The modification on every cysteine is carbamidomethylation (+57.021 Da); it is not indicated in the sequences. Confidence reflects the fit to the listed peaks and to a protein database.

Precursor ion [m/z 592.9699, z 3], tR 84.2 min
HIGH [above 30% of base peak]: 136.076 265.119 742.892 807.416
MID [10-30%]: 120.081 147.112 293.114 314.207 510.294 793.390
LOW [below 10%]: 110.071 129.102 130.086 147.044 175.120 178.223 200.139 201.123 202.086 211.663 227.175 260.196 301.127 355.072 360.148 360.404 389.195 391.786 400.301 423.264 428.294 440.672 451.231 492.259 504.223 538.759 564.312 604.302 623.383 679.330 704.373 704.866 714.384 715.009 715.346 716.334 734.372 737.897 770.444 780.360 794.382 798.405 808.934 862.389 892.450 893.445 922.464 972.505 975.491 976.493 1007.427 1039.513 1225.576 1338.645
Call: YEGGRELSDFISYLK
Match confidence: confident
Other candidates: -
Mods: none | Formula: C81H121N19O26 | Bond coverage: 10 of 14 | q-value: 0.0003
Peak labels: 742.892 y(13)(2+), 136.076 imm Y, 807.416 y(14)(2+), 265.119 a(2), 120.081 imm F, 293.114 b(2), 510.294 y(4), 147.112 y(1), 798.405 y(14)-H2O(2+), 260.196 y(2), 201.123 int. LS, 129.102 y(1)-H2O, 1007.427 b(9), 972.505 y(8), 770.444 y(6), 714.384 y(12)(2+), 423.264 y(3), 504.223 b(9)(2+), 623.383 y(5), 734.372 y(13)-NH3(2+), 130.086 y(1)-NH3

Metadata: The protease used was trypsin. The peptide ions were fragmented by HCD; the mass spectrometer was Orbitrap Fusion Lumos.